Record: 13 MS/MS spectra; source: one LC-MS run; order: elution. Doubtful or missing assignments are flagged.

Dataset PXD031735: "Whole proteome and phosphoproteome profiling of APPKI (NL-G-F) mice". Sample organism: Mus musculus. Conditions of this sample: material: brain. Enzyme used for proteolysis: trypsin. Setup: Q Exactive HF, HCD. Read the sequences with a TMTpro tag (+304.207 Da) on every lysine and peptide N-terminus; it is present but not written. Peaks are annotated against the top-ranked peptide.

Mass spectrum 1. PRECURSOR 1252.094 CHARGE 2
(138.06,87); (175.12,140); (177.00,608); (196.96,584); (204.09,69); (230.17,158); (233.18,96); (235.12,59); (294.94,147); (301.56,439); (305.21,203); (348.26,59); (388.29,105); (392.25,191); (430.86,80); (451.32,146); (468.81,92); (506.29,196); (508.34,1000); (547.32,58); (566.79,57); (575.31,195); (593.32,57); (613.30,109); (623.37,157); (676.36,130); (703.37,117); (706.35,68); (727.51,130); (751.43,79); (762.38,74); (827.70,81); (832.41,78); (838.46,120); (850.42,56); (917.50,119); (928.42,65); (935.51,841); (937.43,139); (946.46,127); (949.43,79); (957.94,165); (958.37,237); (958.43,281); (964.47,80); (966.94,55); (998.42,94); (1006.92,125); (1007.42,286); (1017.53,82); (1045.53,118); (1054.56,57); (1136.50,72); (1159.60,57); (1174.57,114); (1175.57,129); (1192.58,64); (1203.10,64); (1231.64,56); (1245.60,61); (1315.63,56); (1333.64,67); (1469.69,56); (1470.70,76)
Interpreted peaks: y1 +K = 451.32 | y2 +G = 508.34 | y3 +D = 623.37 | y4 +Q = 751.43 | y5 +S = 838.46 | y6 +P = 935.51 | y8 +SH = 1159.60 | b1 +S = 392.25 | b2 +N = 506.29 | y6-H2O = 917.50 | y7-H2O = 1054.56 | b3-H3PO4 = 575.31 | b4-H3PO4 = 703.37 | b5-H3PO4 = 832.41 | b6-H3PO4 = 946.46 | b7-H3PO4 = 1045.53 | b8-H3PO4 = 1174.57 | b9-H3PO4 = 1245.60 | b11-H3PO4 = 1469.69 | cleaved tag = 305.21 | b8-H3PO4 isotope = 1175.57 | b11-H3PO4 isotope = 1470.70
Candidate: SNS[Phospho]QENVEASHPSQDGK via the M+1 peak, 0.80; SNSQENVEAS[Phospho]HPSQDGK via the M+1 peak, 0.15
The peaks do not settle the modification site.
Protein match: Amyloid-beta A4 precursor protein-binding family A member 1 (Apba1, B2RUJ5); Organism: Mus musculus

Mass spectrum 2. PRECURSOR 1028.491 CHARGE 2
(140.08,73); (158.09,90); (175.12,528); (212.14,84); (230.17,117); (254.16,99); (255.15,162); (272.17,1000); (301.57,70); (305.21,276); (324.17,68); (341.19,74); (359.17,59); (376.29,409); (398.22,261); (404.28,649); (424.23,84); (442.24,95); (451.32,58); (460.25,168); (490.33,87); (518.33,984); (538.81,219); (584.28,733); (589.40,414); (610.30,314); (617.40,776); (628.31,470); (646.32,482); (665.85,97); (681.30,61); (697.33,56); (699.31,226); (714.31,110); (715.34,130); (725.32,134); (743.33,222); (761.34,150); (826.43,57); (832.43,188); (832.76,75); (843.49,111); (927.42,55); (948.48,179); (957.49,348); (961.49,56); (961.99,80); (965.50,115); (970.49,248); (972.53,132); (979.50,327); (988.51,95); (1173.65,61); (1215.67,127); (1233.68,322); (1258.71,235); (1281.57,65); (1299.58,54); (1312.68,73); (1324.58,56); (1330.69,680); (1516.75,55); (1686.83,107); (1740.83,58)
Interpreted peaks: y1 +R = 175.12 | y2 +P = 272.17 | b1 +V = 404.28 | b2 +N = 518.33 | b3 +V = 617.40 | b5 +PE = 843.49 | b6 +E = 972.53 | b8 +SR = 1215.67 | b9 +N[Deamidated] = 1330.69 | b9^2+ = 665.85 | b11 +GE = 1516.75 | y1-NH3 = 158.09 | y2-H2O = 254.16 | y2-NH3 = 255.15 | y3-H2O = 341.19 | y4-H3PO4 = 442.24 | y6-H3PO4 = 628.31 | y7-H3PO4 = 743.33 | b9-H2O = 1312.68 | b13-H3PO4 = 1686.83 | a1 = 376.29 | a2 = 490.33 | a3 = 589.40 | precursor-H3PO4^2+ = 979.50 | int SRN[Deamidated] = 359.17 | int PEESRN[Deamidated] = 714.31 | cleaved tag = 305.21
Candidate: VNVPEESRN[Deamidated]GET[Phospho]SPR, 0.90
Theoretical neutral mass: 2054.9595 Da; Protein match: Gamma-adducin (Add3, Q9QYB5); Organism: Mus musculus

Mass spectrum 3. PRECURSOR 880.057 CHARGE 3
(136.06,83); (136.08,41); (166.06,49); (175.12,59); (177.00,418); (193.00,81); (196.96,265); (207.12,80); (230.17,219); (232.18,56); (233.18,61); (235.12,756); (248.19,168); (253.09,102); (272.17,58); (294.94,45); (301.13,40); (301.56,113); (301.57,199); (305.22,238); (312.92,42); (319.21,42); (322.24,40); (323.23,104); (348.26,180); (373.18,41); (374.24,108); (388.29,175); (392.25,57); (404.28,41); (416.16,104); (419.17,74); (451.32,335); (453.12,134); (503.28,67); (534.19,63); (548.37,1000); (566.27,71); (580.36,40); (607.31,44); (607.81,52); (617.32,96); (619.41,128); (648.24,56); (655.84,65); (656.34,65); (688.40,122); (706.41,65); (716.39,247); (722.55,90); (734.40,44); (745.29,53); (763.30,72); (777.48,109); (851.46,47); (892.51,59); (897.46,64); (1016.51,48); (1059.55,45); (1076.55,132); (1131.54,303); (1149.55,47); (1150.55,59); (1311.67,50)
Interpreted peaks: y1 +K = 451.32 | y2 +P = 548.37 | y3 +A = 619.41 | y5 +GT = 777.48 | y6 +D = 892.51 | y8-H3PO4 = 1076.55 | y9-H3PO4^2+ = 607.31 | y10-H3PO4^2+ = 655.84 | b2-H3PO4 = 503.28 | b4-H3PO4 = 617.32 | b5-H3PO4 = 716.39 | b7-H3PO4 = 1016.51 | b8-H3PO4 = 1131.54 | b8-H3PO4^2+ = 566.27 | int YHD = 416.16 | imm(Y) = 136.08 | cleaved tag = 305.22 | y9-H3PO4^2+ isotope = 607.81 | y10-H3PO4^2+ isotope = 656.34
Candidate: S[Phospho]EGGVYHDPHS[Phospho]DDGTAPK via the M+1 peak, 0.99
Theoretical neutral mass: 2636.1442 Da; Protein match: Cyclin-dependent kinase-like 5 (Cdkl5, Q3UTQ8); Organism: Mus musculus

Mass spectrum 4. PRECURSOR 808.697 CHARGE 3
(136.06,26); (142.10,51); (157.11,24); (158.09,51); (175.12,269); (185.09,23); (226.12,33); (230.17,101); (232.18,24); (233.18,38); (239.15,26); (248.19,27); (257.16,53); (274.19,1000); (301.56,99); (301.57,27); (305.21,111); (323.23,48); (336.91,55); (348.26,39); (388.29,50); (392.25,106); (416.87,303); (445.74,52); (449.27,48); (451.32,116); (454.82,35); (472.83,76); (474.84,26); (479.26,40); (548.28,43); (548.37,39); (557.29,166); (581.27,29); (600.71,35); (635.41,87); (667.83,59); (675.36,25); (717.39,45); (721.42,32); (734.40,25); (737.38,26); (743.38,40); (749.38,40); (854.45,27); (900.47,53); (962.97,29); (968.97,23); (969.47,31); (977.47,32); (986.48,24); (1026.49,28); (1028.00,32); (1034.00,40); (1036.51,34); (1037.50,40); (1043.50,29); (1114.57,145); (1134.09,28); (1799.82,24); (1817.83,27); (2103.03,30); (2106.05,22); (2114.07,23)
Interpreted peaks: y1 +R = 175.12 | y2 +V = 274.19 | y6 = 717.39 | y7 +H = 854.45 | y9 +PY = 1114.57 | b1 +S = 392.25 | b2 +G = 449.27 | b4 +PE = 675.36 | y1-H2O = 157.11 | y1-NH3 = 158.09 | y2-NH3 = 257.16 | b7-H3PO4^2+ = 479.26 | cleaved tag = 305.21
Candidate: SGPES[Phospho]GRSS[Phospho]PYHSQLDVR via the M+1 peak, 0.70; SGPES[Phospho]GRS[Phospho]SPYHSQLDVR via the M+1 peak, 0.15; SGPESGRS[Phospho]S[Phospho]PYHSQLDVR via the M+1 peak, 0.10
The peaks do not settle the modification site.
Protein match: Actin-binding LIM protein 3 (Ablim3, Q69ZX8); Organism: Mus musculus

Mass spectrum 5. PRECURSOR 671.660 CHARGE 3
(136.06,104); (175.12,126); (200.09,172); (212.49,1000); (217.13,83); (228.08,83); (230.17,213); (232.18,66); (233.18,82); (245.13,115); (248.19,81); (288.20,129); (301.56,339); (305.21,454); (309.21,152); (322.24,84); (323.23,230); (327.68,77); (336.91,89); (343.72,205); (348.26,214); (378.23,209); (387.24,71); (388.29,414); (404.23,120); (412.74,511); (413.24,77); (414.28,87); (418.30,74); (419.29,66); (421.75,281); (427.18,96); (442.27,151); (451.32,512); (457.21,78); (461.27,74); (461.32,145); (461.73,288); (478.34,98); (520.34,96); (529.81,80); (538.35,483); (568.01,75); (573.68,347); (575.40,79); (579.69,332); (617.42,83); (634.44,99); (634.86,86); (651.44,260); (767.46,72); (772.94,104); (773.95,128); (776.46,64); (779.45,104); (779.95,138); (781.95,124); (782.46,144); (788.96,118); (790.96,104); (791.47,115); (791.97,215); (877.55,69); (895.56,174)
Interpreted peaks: y1 +K = 451.32 | y2 +S = 538.35 | y3 +L = 651.44 | y5 +PF = 895.56 | b1 +R = 461.32 | b2 +R = 617.42 | b2^2+ = 309.21 | y2-H2O = 520.34 | y5-H2O = 877.55 | b3-H3PO4^2+ = 343.72 | cleaved tag = 305.21
Candidate: RRS[Phospho]S[Phospho]S[Phospho]PFLSK, 0.98
Theoretical neutral mass: 2011.9544 Da; Protein match: Cyclin-dependent kinase 12 (Cdk12, Q14AX6); Organism: Mus musculus

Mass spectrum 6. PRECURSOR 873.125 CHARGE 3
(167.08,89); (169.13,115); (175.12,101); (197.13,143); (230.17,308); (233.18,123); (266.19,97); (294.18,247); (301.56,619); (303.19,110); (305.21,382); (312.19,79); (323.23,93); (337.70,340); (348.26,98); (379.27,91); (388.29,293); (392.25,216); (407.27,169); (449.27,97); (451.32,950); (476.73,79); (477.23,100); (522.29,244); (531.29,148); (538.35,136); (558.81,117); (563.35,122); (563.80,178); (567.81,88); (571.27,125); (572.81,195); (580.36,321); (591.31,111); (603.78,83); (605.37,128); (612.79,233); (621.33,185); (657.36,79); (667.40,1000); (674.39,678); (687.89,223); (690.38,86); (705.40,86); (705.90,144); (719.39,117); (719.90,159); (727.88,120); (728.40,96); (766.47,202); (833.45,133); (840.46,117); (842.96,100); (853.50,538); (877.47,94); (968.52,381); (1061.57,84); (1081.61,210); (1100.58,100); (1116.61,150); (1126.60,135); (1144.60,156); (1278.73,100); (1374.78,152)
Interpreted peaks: y1 +K = 451.32 | y2 +E = 580.36 | y3 +S = 667.40 | y4 +V = 766.47 | y5 +S = 853.50 | y6 +D = 968.52 | y7 +I = 1081.61 | y10 +PPV = 1374.78 | y10^2+ = 687.89 | b1 +S = 392.25 | b2 +G = 449.27 | b3 +R = 605.37 | b3^2+ = 303.19 | b8^2+ = 571.27 | b3-H2O^2+ = 294.18 | b4-H3PO4 = 674.39 | b4-H3PO4^2+ = 337.70 | b6-H2O^2+ = 476.73 | b9-H3PO4 = 1144.60 | b9-H3PO4^2+ = 572.81 | b9-H2O^2+ = 612.79 | b10-H3PO4^2+ = 621.33 | b12-H3PO4^2+ = 719.39 | b14-H3PO4^2+ = 833.45 | int PV-CO = 169.13 | int PV = 197.13 | int PPVI = 407.27 | int PPVID = 522.29 | cleaved tag = 305.21 | b6-H2O^2+ isotope = 477.23 | b12-H3PO4^2+ isotope = 719.90
Candidate: SGRS[Phospho]PTGNTPPVIDSVSEK via the M+1 peak, 0.90; SGRSPTGNT[Phospho]PPVIDSVSEK via the M+1 peak, 0.10
The peaks do not settle the modification site.
Theoretical neutral mass: 2615.3453 Da; Protein match: Adenomatous polyposis coli protein (Apc, Q61315); Organism: Mus musculus

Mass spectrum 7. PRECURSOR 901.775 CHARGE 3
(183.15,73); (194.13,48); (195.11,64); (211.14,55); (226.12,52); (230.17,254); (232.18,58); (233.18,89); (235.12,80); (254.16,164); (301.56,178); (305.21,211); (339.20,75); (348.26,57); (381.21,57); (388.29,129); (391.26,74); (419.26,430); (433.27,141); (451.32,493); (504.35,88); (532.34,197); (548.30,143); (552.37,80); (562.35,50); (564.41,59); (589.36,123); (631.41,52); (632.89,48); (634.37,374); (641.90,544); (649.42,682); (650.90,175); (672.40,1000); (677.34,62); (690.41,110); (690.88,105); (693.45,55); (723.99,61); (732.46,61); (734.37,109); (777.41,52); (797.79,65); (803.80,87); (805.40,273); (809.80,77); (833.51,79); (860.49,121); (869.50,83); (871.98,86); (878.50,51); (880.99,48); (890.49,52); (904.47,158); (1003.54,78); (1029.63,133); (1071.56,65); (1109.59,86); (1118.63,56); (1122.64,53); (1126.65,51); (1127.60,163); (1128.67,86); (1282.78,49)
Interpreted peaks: y1 +K = 451.32 | y2 +T = 552.37 | y3 +P = 649.42 | y7 = 1127.60 | y9^2+ +PR = 690.88 | b1 +N = 419.26 | b2 +L = 532.34 | b3 +G = 589.36 | b4 +T = 690.41 | y3-H2O = 631.41 | y4-H3PO4 = 732.46 | y7-H3PO4 = 1029.63 | y7-H2O = 1109.59 | y9-H3PO4 = 1282.78 | y9-H3PO4^2+ = 641.90 | b4-H2O = 672.40 | a1 = 391.26 | a2 = 504.35 | int PR = 254.16 | cleaved tag = 305.21
Candidate: NLGTPTS[Phospho]ST[Phospho]PRPSIT[Phospho]PTK, 0.25; NLGT[Phospho]PTSST[Phospho]PRPSIT[Phospho]PTK, 0.20; NLGTPT[Phospho]SST[Phospho]PRPSIT[Phospho]PTK, 0.20; NLGTPTSS[Phospho]T[Phospho]PRPSIT[Phospho]PTK, 0.10
The peaks do not settle the modification site.

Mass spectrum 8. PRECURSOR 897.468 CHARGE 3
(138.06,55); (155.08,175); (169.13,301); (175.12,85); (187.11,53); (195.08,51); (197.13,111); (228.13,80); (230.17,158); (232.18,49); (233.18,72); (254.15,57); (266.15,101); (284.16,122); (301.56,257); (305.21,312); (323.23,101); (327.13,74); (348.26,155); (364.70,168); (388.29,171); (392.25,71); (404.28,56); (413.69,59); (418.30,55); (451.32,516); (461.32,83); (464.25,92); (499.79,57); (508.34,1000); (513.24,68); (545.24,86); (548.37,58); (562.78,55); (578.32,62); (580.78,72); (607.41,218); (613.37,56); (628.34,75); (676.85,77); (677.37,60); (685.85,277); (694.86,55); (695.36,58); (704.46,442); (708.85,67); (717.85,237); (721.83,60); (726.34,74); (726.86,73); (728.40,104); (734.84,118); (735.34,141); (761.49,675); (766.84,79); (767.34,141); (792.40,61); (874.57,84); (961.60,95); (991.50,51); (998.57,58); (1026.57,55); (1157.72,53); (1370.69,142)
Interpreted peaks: y1 +K = 451.32 | y2 +G = 508.34 | y3 +V = 607.41 | y4 +P = 704.46 | y5 +G = 761.49 | y6 +I = 874.57 | y7 +S = 961.60 | y9 +PV = 1157.72 | b1 +R = 461.32 | b6^2+ = 545.24 | b10^2+ = 766.84 | b3-H3PO4 = 677.37 | b4-H3PO4 = 792.40 | b6-H3PO4 = 991.50 | b10-H3PO4^2+ = 717.85 | int GP = 155.08 | int PV-CO = 169.13 | int VS = 187.11 | int PV = 197.13 | int QV = 228.13 | int GPV = 254.15 | int PVS-H2O = 266.15 | int PVS = 284.16 | cleaved tag = 305.21 | b10^2+ isotope = 767.34
Candidate: RM[Oxidation]S[Phospho]DAQVQTDPVSIGPVGK via the M+1 peak, 0.90; RM[Oxidation]SDAQVQT[Phospho]DPVSIGPVGK via the M+1 peak, 0.05
The peaks do not settle the modification site.
Theoretical neutral mass: 2688.3803 Da; Protein match: Breast carcinoma-amplified sequence 1 homolog (Bcas1, Q80YN3); Organism: Mus musculus

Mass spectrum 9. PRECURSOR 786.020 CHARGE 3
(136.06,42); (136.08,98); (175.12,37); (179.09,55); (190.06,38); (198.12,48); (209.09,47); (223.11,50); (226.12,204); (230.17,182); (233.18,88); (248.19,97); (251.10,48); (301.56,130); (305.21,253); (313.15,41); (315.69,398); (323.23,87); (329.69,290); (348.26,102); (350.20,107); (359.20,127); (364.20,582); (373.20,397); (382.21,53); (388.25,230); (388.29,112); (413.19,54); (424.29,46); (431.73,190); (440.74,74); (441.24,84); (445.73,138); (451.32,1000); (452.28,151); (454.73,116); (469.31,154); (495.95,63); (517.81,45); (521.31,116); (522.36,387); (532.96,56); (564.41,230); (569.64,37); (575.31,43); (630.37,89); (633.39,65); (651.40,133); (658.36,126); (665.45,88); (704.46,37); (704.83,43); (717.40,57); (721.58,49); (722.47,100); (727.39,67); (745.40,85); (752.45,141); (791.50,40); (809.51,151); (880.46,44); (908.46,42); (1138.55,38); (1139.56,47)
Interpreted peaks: y1 +K = 451.32 | y2 +A = 522.36 | y3 +E = 651.40 | y4 +T = 752.45 | b1 +F = 452.28 | y3-H2O = 633.39 | y8-H3PO4 = 1138.55 | b2-H3PO4 = 521.31 | b3-H3PO4 = 658.36 | b3-H3PO4^2+ = 329.69 | b4-H3PO4 = 745.40 | b4-H3PO4^2+ = 373.20 | b4-H2O^2+ = 413.19 | b5-H3PO4 = 908.46 | b5-H3PO4^2+ = 454.73 | a1 = 424.29 | imm(Y) = 136.08 | cleaved tag = 305.21 | y8-H3PO4 isotope = 1139.56
Candidate: FS[Phospho]HSYLS[Phospho]DSDTEAK via the M+1 peak, 0.45; FS[Phospho]HSYLSDS[Phospho]DTEAK via the M+1 peak, 0.40
The peaks do not settle the modification site.
Protein match: Unconventional myosin-XVIIIa (Myo18a, Q9JMH9); Organism: Mus musculus

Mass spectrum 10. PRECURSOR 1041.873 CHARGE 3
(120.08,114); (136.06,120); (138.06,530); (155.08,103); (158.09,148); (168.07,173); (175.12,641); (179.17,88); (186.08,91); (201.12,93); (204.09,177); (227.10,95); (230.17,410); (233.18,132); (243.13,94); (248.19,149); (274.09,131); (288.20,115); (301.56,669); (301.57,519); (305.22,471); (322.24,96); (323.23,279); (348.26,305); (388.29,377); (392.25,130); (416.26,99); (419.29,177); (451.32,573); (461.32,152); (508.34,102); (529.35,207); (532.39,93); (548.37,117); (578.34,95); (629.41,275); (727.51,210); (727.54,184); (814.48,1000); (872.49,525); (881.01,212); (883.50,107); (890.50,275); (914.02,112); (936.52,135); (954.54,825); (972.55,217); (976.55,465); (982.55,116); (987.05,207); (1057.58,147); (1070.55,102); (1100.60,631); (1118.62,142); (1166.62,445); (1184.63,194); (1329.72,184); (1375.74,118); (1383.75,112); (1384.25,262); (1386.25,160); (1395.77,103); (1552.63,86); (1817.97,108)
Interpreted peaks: y1 +R = 175.12 | y2 +L = 288.20 | y3 +Q = 416.26 | y4 +L = 529.35 | y7 +PTS = 814.48 | b1 +R = 461.32 | y1-NH3 = 158.09 | y8-H3PO4 = 883.50 | y9-H3PO4 = 954.54 | y11-H3PO4 = 1166.62 | y14-H3PO4^2+ = 914.02 | b3-H3PO4 = 629.41 | b5-H3PO4 = 872.49 | b7-H3PO4 = 1100.60 | b10-H3PO4^2+ = 881.01 | b12-H3PO4^2+ = 987.05 | a2 = 532.39 | cleaved tag = 305.22
Candidate: RVS[Phospho]QDLDVEKPDAS[Phospho]PTSLQLR via the M+1 peak, 0.75

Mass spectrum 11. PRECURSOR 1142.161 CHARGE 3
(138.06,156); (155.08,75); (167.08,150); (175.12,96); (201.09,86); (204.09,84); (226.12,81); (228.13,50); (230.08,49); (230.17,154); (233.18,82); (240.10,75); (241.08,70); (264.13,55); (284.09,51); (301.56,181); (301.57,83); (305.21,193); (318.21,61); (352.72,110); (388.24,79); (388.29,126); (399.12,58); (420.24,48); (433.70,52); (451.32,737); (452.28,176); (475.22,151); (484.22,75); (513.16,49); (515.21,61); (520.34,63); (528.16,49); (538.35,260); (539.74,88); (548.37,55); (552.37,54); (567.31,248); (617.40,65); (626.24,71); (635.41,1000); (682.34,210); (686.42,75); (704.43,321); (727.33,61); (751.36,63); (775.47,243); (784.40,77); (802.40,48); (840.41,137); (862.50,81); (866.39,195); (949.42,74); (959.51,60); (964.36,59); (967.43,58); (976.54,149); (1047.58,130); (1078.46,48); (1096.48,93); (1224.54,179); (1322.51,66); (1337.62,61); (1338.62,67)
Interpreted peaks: y1 +K = 451.32 | y2 +S = 538.35 | y3 +P = 635.41 | y3^2+ = 318.21 | y4 +S[Phospho] = 802.40 | b1 +F = 452.28 | b2 +D = 567.31 | b3 +D = 682.34 | b5 +S[Phospho]D = 964.36 | b8 +TEQ = 1322.51 | y2-H2O = 520.34 | y3-H2O = 617.40 | y4-H3PO4 = 704.43 | y4-H2O = 784.40 | y4-H3PO4^2+ = 352.72 | y5-H3PO4 = 775.47 | y5-H3PO4^2+ = 388.24 | y6-H3PO4 = 862.50 | y7-H3PO4 = 976.54 | y8-H3PO4 = 1047.58 | b4-H3PO4 = 751.36 | b5-H3PO4 = 866.39 | b6-H3PO4 = 967.43 | b7-H3PO4 = 1096.48 | b8-H3PO4 = 1224.54 | b9-H3PO4 = 1337.62 | int AE = 201.09 | int NL = 228.13 | int DN = 230.08 | cleaved tag = 305.21 | b9-H3PO4 isotope = 1338.62
Candidate: FDDS[Phospho]DTEQIAEEGDDNLANSAS[Phospho]PSK via the M+1 peak, 0.90; FDDS[Phospho]DTEQIAEEGDDN[Deamidated]LANSAS[Phospho]PSK, 0.05
Either deamidation, or the instrument picked a heavier isotope.
Theoretical neutral mass: 3422.4573 Da; Protein match: 1-phosphatidylinositol 3-phosphate 5-kinase (Pikfyve, Q9Z1T6); Organism: Mus musculus

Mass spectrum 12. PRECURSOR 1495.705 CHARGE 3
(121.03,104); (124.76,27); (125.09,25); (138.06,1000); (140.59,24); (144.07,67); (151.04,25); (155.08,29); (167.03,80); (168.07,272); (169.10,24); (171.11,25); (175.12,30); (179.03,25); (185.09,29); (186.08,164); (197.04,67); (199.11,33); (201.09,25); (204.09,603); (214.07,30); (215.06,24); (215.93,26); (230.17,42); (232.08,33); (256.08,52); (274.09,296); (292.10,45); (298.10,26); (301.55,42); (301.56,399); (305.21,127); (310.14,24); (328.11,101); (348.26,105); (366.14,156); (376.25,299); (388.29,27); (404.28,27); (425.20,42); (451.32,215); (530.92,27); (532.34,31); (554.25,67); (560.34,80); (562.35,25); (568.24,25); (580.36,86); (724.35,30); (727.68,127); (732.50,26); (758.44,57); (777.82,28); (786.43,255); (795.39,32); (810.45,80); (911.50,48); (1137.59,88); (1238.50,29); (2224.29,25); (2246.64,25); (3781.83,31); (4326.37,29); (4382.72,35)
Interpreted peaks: y1 +K = 451.32 | y2 +E = 580.36 | y4 +TE = 810.45 | y5 +T = 911.50 | y7 +PE = 1137.59 | b1 +A = 376.25 | b3 +PS = 560.34 | b5 +PE = 786.43 | y2-H2O = 562.35 | a1 = 348.26 | a3 = 532.34 | a5 = 758.44 | int PDD = 328.11 | int EPPT = 425.20 | int PPTEE = 554.25 | cleaved tag = 305.21
Candidate: APSPEPPTEEVAAETNSTPDDLEAQDALS[Phospho]PETTEEK via the M+1 peak, 0.45; APSPEPPTEEVAAETNST[Phospho]PDDLEAQDALSPETTEEK via the M+1 peak, 0.05
The peaks do not settle the modification site.

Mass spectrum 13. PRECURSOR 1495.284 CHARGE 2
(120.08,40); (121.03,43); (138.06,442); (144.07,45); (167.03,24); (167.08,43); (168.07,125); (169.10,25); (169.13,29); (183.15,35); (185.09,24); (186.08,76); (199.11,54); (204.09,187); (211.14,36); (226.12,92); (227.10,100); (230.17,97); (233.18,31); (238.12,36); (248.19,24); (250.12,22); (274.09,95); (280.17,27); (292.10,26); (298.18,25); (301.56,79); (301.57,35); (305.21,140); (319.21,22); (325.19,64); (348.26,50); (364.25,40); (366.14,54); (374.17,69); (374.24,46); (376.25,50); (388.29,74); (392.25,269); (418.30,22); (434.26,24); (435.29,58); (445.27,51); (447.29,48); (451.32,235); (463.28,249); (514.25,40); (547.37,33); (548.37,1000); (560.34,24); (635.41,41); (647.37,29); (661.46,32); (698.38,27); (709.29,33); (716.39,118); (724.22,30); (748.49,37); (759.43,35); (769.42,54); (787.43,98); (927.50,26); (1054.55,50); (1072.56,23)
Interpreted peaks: y1 +K = 451.32 | y2 +P = 548.37 | y3 +I = 661.46 | y4 +S = 748.49 | b1 +S = 392.25 | b2 +A = 463.28 | b3 +P = 560.34 | b4 +S = 647.37 | b2-H2O = 445.27 | b5-H3PO4 = 716.39 | b6-H3PO4 = 787.43 | b9-H3PO4 = 1072.56 | a1 = 364.25 | a2 = 435.29 | int PS-H2O = 167.08 | int AP = 169.10 | int PL-CO = 183.15 | int PS = 185.09 | int TP = 199.11 | int PL = 211.14 | int PE = 227.10 | int PLS-H2O = 280.17 | int PLS = 298.18 | int PEF = 374.17 | int PLSTD = 514.25 | imm(F) = 120.08 | cleaved tag = 305.21
Candidate: SAPSS[Phospho]APSTPLSTDAPEFLSIPK via the M+1 peak, 0.30; SAPSSAPST[Phospho]PLSTDAPEFLSIPK via the M+1 peak, 0.25; SAPSSAPSTPLS[Phospho]TDAPEFLSIPK via the M+1 peak, 0.15; SAPSSAPSTPLST[Phospho]DAPEFLSIPK via the M+1 peak, 0.15
The peaks do not settle the modification site.
Protein match: Cytoplasmic phosphatidylinositol transfer protein 1 (Pitpnc1, Q8K4R4); Organism: Mus musculus